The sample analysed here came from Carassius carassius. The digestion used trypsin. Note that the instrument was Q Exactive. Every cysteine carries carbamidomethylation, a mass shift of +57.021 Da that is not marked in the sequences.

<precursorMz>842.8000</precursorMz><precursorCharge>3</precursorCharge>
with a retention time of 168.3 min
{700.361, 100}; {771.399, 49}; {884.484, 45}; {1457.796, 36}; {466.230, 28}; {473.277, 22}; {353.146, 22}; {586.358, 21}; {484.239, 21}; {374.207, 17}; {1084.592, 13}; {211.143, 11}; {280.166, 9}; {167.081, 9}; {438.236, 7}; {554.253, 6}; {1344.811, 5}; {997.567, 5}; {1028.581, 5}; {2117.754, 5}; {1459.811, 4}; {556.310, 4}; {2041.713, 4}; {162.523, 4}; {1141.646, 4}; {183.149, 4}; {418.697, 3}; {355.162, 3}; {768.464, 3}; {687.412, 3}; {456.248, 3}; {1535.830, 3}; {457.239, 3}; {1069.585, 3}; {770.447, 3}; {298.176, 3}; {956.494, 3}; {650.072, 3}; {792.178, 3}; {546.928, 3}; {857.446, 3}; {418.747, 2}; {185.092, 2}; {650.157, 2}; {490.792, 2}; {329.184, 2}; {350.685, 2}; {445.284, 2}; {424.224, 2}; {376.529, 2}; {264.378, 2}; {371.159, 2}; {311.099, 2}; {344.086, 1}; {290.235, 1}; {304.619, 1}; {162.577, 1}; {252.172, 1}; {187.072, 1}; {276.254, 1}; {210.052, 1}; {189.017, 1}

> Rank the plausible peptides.
ADPSIPLYVLPLYSLLAPEQQAK
Certainty: 99%

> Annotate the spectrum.
700.361	y6
771.399	y7
884.484	y8
1457.796	y13
466.230	b5-H2O
473.277	internal PLYV
353.146	b4-H2O
586.358	internal PLYVL
484.239	b5
374.207	internal PLY
1084.592	y10
211.143	internal IP
280.166	internal PSI-H2O
167.081	internal PS-H2O
554.253	internal PEQQA
997.567	y9
183.149	internal IP-CO
355.162	internal PEQ
687.412	internal PLYSLL
456.248	a5
457.239	y4-NH3
1069.585	b10
298.176	internal PSI
956.494	b9
857.446	b8
185.092	internal PS
329.184	y3-NH3
350.685	y6 2+
371.159	b4
187.072	b2